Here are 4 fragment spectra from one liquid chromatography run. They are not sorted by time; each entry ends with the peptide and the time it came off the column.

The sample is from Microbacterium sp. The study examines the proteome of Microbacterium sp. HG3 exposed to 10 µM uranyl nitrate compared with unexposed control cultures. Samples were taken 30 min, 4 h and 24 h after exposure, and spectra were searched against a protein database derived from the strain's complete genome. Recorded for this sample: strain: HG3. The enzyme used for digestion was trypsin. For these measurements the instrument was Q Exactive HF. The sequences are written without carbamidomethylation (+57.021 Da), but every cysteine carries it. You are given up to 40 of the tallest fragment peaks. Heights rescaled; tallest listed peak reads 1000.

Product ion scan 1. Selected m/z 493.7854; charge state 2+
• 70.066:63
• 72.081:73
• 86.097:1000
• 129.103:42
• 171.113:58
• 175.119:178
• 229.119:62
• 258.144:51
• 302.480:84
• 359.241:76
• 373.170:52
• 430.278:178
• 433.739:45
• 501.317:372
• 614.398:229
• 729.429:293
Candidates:
#1 SGLDLAAALR [99%]
Peak assignments: 86.097 [immonium L/I], 171.113 [GL internal], 175.119 [y(1)], 229.119 [LD internal], 258.144 [b(3)], 359.241 [y(3)], 373.170 [b(4)], 430.278 [y(4)], 501.317 [y(5)], 614.398 [y(6)], 729.429 [y(7)]
Recorded at 67.5 min

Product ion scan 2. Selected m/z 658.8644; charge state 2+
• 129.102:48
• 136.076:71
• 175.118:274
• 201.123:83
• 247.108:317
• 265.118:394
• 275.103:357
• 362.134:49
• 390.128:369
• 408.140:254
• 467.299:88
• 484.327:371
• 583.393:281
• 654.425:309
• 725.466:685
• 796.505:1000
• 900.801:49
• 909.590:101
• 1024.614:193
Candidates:
#1 EYDIAAAVPIVR [99%]
Peak assignments: 136.076 [immonium Y], 175.118 [y(1)], 265.118 [a(2)], 275.103 [b(2)-H2O], 390.128 [b(3)-H2O], 408.140 [b(3)], 467.299 [y(4)-NH3], 484.327 [y(4)], 583.393 [y(5)], 654.425 [y(6)], 725.466 [y(7)], 796.505 [y(8)], 909.590 [y(9)], 1024.614 [y(10)]
Recorded at 75.0 min

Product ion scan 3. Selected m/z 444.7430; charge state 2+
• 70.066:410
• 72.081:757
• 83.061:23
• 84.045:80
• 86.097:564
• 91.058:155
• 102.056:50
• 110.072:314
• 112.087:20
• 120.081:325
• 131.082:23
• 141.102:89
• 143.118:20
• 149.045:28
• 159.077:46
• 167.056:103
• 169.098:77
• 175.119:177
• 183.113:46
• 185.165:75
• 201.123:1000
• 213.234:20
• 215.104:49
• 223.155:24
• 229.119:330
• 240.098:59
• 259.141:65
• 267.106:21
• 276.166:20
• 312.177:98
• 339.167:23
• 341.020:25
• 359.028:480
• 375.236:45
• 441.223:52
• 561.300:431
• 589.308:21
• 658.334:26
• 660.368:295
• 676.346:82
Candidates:
#1 DLVDAVTR [98%]
Peak assignments: 72.081 [immonium V], 86.097 [immonium L/I], 112.087 [immonium R-NH3], 175.119 [y(1)], 201.123 [a(2)], 215.104 [VD internal], 229.119 [b(2)], 259.141 [y(2)-NH3], 276.166 [y(2)], 375.236 [y(3)], 561.300 [y(5)], 660.368 [y(6)]
Recorded at 46.0 min

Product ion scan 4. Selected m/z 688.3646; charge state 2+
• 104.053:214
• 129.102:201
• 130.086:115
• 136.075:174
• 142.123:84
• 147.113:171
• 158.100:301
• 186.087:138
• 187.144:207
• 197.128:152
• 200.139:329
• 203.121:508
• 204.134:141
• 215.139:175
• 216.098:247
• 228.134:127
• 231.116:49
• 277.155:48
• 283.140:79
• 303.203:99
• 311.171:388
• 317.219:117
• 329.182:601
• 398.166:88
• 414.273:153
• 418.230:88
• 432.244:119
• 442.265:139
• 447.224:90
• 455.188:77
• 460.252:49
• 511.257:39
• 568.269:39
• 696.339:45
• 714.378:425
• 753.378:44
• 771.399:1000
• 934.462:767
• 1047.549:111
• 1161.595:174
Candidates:
#1 ITNLYGPGQDLGK [99%]
Peak assignments: 129.102 [y(1)-H2O], 130.086 [y(1)-NH3], 136.075 [immonium Y], 147.113 [y(1)], 186.087 [GQ internal], 187.144 [a(2)], 197.128 [b(2)-H2O], 200.139 [NL-CO internal], 204.134 [y(2)], 215.139 [b(2)], 216.098 [TN internal], 228.134 [NL internal], 277.155 [LY internal], 283.140 [PGQ internal], 311.171 [b(3)-H2O], 317.219 [y(3)], 329.182 [b(3)], 398.166 [PGQD internal], 414.273 [a(4)], 432.244 [y(4)], 442.265 [b(4)], 568.269 [PGQDLG internal], 714.378 [y(7)], 771.399 [y(8)], 934.462 [y(9)], 1047.549 [y(10)], 1161.595 [y(11)]
Recorded at 43.6 min